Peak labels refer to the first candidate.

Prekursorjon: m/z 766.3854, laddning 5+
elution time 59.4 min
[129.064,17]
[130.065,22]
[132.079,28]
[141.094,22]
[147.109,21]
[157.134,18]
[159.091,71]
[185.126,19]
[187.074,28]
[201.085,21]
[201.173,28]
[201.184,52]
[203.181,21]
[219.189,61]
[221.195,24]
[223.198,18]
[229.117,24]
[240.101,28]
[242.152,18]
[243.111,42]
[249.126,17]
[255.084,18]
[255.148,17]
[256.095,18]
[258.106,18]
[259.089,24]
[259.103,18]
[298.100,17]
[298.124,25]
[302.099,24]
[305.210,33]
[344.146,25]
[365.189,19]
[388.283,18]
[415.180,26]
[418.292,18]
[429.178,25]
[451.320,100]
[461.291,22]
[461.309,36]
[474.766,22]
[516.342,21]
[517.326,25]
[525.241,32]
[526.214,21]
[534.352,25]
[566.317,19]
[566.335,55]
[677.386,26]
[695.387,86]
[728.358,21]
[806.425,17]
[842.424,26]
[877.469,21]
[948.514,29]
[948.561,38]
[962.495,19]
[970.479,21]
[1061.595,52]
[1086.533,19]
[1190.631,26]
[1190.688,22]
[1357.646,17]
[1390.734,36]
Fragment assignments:
451.320: y1+
566.335: y2+
695.387: y3+
1086.533: y6+
1357.646: y9+
534.352: b2+
948.514: b6+
474.766: b6++
1061.595: b7+
1190.631: b8+
677.386: y3-H2O+
516.342: b2-H2O+
517.326: b2-NH3+
302.099: internal DDA
344.146: internal IDD
415.180: internal IDDA
159.091: W immonium
305.210: tag ion
Candidates, best first:
  TK(itraq8)IDDAIEQAIQWLDANQLAEADEFEDK(itraq8) [very likely, 90%]
Modifications: an iTRAQ 8-plex tag on K2 and an iTRAQ 8-plex tag on K28; Cleavages seen: 9 of 27; Source protein: Heat shock cognate 70 kDa protein (Ahy_A04g017187, A0A445DA98)

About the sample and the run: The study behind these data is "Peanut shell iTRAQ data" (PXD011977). The analysed material came from Arachis hypogaea. Conditions of this sample: run type: fraction series; material: shell; extract: high-pH reversed-phase peptide fraction; itraq channels: mixed treatment conditions. Proteolysis: trypsin. Data acquired on TripleTOF 5600.